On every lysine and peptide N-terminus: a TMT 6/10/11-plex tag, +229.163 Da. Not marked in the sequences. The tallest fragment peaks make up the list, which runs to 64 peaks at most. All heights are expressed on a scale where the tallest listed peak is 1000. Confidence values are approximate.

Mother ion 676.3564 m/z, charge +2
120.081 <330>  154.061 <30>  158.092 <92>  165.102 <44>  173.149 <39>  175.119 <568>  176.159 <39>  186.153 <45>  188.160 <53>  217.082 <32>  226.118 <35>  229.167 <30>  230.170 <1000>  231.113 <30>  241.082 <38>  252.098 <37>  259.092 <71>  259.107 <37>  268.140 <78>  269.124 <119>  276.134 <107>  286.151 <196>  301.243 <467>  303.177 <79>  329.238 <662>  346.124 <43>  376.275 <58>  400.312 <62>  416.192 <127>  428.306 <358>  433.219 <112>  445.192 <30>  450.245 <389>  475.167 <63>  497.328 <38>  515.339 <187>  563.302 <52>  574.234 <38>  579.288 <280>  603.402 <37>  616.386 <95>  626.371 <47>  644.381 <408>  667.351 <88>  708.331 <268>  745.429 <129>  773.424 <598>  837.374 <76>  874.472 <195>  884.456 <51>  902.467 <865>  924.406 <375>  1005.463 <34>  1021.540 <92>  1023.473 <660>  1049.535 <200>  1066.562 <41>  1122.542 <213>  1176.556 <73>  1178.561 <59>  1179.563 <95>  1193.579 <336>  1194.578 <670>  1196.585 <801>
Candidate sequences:
1) VVSEEEFQR (99%)
PTMs: only the fixed ones | Theoretical neutral mass: 1350.6982 Da | Precursor error: +0.0 ppm | Share of listed intensity explained: 74% | Cleavages seen: 8 of 8 | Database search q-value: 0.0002 | Protein match: Muscle-specific protein 300 kDa (Msp300, M9MRD1) | Protein positions: 8941-8949 | Observed mass: 1350.698 Da
Interpreted peaks: y1 = 175.119, y2 = 303.177, y3 = 450.245, y4 = 579.288, y5 = 708.331, y6 = 837.374, y7 = 924.406, y8 = 1023.473, b1 = 329.238, b2 = 428.306, b3 = 515.339, b4 = 644.381, b5 = 773.424, b6 = 902.467, b7 = 1049.535, y1-NH3 = 158.092, y2-NH3 = 286.151, y3-NH3 = 433.219, y8-H2O = 1005.463, b3-H2O = 497.328, b4-H2O = 626.371, b6-H2O = 884.456, a1 = 301.243, a2 = 400.312, a4 = 616.386, a5 = 745.429, a6 = 874.472, a7 = 1021.540, parent-H2O(2+) = 667.351, SE internal = 217.082, EE-H2O internal = 241.082, EE internal = 259.092, FQ internal = 276.134, SEE internal = 346.124, VSEE internal = 445.192, SEEE internal = 475.167, imm. F = 120.081, whole tag = 230.170

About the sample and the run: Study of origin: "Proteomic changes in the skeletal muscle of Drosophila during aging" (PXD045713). The sample under study is from Drosophila melanogaster. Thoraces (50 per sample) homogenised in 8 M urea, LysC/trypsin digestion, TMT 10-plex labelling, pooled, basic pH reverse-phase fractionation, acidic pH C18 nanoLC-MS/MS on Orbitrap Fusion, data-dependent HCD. Experimental condition: run type: fraction series; strain: w1118; material: thorax (skeletal muscle), male; mixed conditions: age 1 week and 8 weeks; fraction: 1. The peptides come from proteins digested with trypsin. Note that the data were acquired on Orbitrap Fusion with HCD fragmentation.